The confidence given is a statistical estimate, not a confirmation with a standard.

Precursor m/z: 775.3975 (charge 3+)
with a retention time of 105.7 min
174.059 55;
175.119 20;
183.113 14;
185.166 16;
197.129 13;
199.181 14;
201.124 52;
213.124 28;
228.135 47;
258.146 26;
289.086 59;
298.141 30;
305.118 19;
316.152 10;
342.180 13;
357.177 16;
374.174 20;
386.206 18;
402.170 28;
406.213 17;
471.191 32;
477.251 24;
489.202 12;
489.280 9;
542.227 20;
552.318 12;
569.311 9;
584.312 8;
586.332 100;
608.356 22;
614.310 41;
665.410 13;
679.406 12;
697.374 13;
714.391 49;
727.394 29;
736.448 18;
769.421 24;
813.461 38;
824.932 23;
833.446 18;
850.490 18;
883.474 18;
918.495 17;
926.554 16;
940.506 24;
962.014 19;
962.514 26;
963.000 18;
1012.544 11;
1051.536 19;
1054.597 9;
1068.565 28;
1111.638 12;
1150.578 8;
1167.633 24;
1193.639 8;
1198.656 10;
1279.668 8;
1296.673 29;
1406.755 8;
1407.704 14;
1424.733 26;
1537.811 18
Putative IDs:
- [+42.0106]-MDLSAVQIQEVQNVLHAMQK, 0.99
Modified residues: acetylation on the N-terminus
Monoisotopic mass: 2323.1664 Da
Error: +1.8 ppm
Explained intensity: 61%
Cleavages seen: 15 of 19
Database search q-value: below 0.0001
From protein: Breast cancer type 1 susceptibility protein homolog (Brca1, P48754)
Measured neutral mass: 2323.171 Da
Fragment ions:
* 174.059 = b1
* 183.113 = internal-LS-18
* 201.124 = internal-LS
* 228.135 = internal-VQ
* 258.146 = y2-17
* 289.086 = b2
* 298.141 = internal-DLS-18
* 316.152 = internal-DLS
* 342.180 = internal-VQN
* 357.177 = internal-QEV
* 374.174 = a3
* 386.206 = internal-SAVQ
* 402.170 = b3
* 406.213 = y3
* 471.191 = b4-18
* 477.251 = y4
* 489.202 = b4
* 542.227 = b5-18
* 614.310 = y5
* 727.394 = y6
* 769.421 = y13(2+)
* 824.932 = y14-17(2+)
* 833.446 = y14(2+)
* 918.495 = y16(2+)
* 940.506 = y8
* 962.014 = y17(2+)
* 962.514 = y17(2+)+i
* 1051.536 = y9-17
* 1068.565 = y9
* 1167.633 = y10
* 1296.673 = y11
* 1407.704 = y12-17
* 1424.733 = y12
* 1537.811 = y13

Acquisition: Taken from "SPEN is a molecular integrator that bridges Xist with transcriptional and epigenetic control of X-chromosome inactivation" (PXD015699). The analysed material came from Mus musculus. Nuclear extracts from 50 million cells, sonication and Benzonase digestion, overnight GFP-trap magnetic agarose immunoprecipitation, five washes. Proteins were digested with trypsin. Mass spectrometer: Q Exactive HF-X. Fragmentation method: HCD.